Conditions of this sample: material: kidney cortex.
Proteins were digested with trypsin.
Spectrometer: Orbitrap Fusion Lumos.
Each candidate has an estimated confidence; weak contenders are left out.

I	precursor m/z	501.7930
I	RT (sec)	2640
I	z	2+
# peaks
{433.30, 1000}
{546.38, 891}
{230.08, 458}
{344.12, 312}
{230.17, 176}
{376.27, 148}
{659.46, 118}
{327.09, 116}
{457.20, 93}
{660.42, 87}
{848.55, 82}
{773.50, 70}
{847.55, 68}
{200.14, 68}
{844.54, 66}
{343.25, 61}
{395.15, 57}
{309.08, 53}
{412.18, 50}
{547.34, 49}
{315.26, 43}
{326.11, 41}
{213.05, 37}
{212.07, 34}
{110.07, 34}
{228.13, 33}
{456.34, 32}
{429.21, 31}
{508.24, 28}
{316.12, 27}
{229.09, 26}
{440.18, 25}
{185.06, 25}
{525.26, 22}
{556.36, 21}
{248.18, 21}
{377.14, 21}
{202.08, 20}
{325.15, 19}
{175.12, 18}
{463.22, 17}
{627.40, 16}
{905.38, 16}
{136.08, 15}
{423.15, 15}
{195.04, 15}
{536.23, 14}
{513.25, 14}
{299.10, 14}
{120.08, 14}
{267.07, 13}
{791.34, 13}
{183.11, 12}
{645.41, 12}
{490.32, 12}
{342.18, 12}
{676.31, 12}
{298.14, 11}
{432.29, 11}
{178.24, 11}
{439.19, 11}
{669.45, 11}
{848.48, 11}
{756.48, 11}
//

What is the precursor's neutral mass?
By the relation M = (m/z − 1.00728) × 2, M is 1001.571 Da.

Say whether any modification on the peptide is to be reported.
Yes: a TMT 6/10/11-plex tag on K7.

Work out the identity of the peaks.
200.14 int(NL-CO); 202.08 a2+; 212.07 b2-H2O+; 213.05 b2-NH3+; 228.13 int(NL); 229.09 int(NN); 230.08 b2+; 230.17 tag ion; 316.12 a3+; 326.11 b3-H2O+; 327.09 b3-NH3+; 342.18 int(NNL); 344.12 b3+; 376.27 y1+; 429.21 a4+; 433.30 y2+; 439.19 b4-H2O+; 440.18 b4-NH3+; 457.20 b4+; 546.38 y3+; 659.46 y4+; 756.48 y5-NH3+; 773.50 y5+

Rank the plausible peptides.
DNNLLGK(+229.16)
Match confidence: confident
Alternative assignments: nothing close

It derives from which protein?
Heat shock protein family A (Hsp70) member 8 (HSPA8, A0ABI7YYV4), residues 461 to 467 (shared; other genes: 2).

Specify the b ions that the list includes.
b2, b3 and b4.

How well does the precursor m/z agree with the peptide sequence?
The error is +0.6 ppm, given a calculated m/z of 501.7927.